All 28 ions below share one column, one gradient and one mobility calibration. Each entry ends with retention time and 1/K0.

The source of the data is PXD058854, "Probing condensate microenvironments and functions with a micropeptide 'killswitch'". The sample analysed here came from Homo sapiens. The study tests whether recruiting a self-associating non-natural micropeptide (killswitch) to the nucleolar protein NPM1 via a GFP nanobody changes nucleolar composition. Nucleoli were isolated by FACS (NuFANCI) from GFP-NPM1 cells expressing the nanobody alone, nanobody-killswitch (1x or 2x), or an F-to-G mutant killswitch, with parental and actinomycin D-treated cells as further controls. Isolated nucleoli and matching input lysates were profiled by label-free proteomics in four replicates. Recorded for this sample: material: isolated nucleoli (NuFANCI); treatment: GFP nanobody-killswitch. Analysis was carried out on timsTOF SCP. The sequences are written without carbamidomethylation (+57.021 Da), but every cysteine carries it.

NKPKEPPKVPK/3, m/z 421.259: 10.9 min, 1/K0 0.731
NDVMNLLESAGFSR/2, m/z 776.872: 51.9 min, 1/K0 1.026
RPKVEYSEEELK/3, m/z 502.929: 16.2 min, 1/K0 0.807
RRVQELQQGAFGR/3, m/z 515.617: 17.0 min, 1/K0 0.801
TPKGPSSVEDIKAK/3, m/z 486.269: 15.2 min, 1/K0 0.816
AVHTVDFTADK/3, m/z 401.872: 19.7 min, 1/K0 0.714
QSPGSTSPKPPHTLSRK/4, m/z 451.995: 12.1 min, 1/K0 0.742
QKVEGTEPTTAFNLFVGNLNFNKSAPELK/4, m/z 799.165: 52.3 min, 1/K0 1.012
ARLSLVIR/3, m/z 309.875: 28.4 min, 1/K0 0.661
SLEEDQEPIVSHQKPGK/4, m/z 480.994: 17.3 min, 1/K0 0.770
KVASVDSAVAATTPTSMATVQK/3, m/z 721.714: 29.3 min, 1/K0 0.996
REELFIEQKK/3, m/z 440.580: 18.9 min, 1/K0 0.742
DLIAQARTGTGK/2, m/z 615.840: 19.3 min, 1/K0 0.939
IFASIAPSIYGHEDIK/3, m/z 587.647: 39.1 min, 1/K0 0.908
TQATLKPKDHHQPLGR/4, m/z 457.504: 11.9 min, 1/K0 0.794
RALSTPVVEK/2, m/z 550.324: 17.2 min, 1/K0 0.891
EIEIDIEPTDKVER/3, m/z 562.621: 33.7 min, 1/K0 0.868
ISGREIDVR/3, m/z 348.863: 16.4 min, 1/K0 0.681
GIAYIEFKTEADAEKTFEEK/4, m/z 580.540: 38.9 min, 1/K0 0.889
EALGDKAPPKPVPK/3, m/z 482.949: 15.0 min, 1/K0 0.807
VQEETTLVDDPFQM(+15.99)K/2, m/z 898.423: 37.5 min, 1/K0 1.100
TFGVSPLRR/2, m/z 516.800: 23.7 min, 1/K0 0.863
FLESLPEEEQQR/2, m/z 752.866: 30.4 min, 1/K0 0.995
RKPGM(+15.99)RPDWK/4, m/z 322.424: 11.1 min, 1/K0 0.654
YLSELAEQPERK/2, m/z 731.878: 21.8 min, 1/K0 1.021
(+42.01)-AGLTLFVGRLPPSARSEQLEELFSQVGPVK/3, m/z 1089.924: 62.1 min, 1/K0 1.161
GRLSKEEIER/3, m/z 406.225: 11.9 min, 1/K0 0.724
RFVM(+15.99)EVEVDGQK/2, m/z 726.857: 20.8 min, 1/K0 1.009